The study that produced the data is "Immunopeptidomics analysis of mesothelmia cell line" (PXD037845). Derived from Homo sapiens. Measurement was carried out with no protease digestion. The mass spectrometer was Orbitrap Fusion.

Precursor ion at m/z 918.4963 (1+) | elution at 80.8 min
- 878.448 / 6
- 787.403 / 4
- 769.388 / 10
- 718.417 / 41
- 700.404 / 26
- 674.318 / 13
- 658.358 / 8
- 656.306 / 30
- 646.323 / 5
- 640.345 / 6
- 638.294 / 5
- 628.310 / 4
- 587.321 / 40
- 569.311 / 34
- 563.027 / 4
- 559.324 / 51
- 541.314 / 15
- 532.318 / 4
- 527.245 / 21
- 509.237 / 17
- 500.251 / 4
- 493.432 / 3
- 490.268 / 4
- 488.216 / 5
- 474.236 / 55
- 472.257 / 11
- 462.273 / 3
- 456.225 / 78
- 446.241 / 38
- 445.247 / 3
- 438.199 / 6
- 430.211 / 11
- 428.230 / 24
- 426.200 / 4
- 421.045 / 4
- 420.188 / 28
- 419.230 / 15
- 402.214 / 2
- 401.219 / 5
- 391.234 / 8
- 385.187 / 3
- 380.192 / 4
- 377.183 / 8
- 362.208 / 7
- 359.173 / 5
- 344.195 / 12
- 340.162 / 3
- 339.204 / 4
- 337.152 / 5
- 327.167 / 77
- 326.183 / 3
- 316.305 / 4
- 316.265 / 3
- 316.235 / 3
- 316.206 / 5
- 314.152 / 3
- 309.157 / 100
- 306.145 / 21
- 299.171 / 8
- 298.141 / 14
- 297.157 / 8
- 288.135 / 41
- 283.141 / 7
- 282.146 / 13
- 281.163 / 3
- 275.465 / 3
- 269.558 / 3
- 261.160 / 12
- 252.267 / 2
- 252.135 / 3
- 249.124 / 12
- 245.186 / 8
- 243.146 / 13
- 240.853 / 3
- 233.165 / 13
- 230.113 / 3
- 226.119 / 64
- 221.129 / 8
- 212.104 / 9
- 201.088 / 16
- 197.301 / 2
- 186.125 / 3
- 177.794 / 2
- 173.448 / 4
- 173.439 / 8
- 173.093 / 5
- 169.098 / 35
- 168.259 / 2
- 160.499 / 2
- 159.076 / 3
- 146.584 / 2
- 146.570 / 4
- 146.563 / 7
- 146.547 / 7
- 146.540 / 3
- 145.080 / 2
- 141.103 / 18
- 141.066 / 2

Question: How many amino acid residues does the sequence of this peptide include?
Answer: Its length is 9 residues.

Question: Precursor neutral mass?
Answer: 917.489 Da, the result of (m/z minus 1.00728) times 1.

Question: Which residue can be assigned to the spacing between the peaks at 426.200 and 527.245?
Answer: The interval measures 101.045 and matches threonine (T), residue mass 101.048.

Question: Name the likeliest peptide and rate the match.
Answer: AEPAGTFLI (0.99)

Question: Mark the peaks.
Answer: {"718.417": "y7", "656.306": "b7-H2O", "700.404": "y7-H2O", "527.245": "b6", "509.237": "b6-H2O", "201.088": "b2", "298.141": "b3", "674.318": "b7", "769.388": "b8-H2O", "245.186": "y2", "646.323": "a7", "173.093": "a2", "426.200": "b5", "787.403": "b8", "532.318": "y5-H2O"}

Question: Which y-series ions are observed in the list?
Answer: y2 and y7.

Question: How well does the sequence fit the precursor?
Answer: The calculated m/z is 918.4931, so the error is +3.5 ppm.

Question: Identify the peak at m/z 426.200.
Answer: The peak at m/z 426.200 is b5: the first 5 residues (AEPAG), charge 1+.

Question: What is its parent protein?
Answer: Suppressor of cytokine signaling 3 (SOCS3, O14543), residues 62 to 70.